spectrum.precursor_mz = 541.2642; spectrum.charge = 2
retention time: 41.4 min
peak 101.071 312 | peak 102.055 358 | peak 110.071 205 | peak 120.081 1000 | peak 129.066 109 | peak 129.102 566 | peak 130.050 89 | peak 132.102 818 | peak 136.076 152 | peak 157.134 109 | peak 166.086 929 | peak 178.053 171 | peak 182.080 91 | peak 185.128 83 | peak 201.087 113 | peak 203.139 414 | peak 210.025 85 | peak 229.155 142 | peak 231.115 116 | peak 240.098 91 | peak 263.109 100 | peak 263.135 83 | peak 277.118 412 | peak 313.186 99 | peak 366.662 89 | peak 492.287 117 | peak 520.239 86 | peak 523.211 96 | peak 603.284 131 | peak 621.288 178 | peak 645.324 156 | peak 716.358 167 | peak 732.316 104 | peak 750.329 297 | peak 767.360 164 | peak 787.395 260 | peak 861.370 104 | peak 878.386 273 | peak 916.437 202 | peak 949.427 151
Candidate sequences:
- KSSINDAAEF (90%)
Mods: none; Chemical formula: C46H72N12O18; Monoisotopic mass: 1080.5088 Da; Precursor error: +4.7 ppm; Bond coverage: 4 of 9; Residues whose order the peaks leave open: K1-D6
Fragment matches: immonium E = 102.055, immonium F = 120.081, y1 = 166.086, y2-H2O = 277.118, b6 = 645.324, b7 = 716.358, b8 = 787.395, b9 = 916.437

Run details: The analysed material came from Homo sapiens. The sample: material: prefrontal cortex, sarkosyl-insoluble filament extract; clinical group: FTLD-TDP type C; extract: sarkosyl-insoluble, chymotrypsin digest; fraction: 1. The proteins were cleaved with chymotrypsin. Fragmentation by HCD; spectra measured on Q Exactive Plus.